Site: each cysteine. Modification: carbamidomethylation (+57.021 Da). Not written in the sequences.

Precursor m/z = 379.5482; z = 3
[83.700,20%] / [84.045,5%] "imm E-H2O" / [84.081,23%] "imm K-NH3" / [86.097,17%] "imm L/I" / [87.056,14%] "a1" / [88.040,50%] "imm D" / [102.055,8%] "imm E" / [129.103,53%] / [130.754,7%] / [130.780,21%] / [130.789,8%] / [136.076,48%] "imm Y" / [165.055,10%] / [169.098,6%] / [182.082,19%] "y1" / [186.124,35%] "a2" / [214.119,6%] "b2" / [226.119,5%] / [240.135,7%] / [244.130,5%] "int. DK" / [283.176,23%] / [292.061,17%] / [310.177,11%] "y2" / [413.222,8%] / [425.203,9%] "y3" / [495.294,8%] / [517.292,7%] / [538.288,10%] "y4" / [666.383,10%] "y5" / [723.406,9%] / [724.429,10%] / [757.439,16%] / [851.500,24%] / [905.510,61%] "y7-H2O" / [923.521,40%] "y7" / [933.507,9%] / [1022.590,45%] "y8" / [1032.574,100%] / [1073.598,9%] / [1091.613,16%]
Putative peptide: NVEKKIDKY 99%
Monoisotopic mass: 1135.6237 Da
Precursor mass error: -0.8 ppm
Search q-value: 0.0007
Protein's organism: Homo sapiens
Precursor neutral mass: 1135.623 Da

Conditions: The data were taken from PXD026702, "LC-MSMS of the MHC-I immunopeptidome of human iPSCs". Sample from Homo sapiens. These peptides were analyzed without prior protease digestion. Acquisition was done on Q Exactive HF.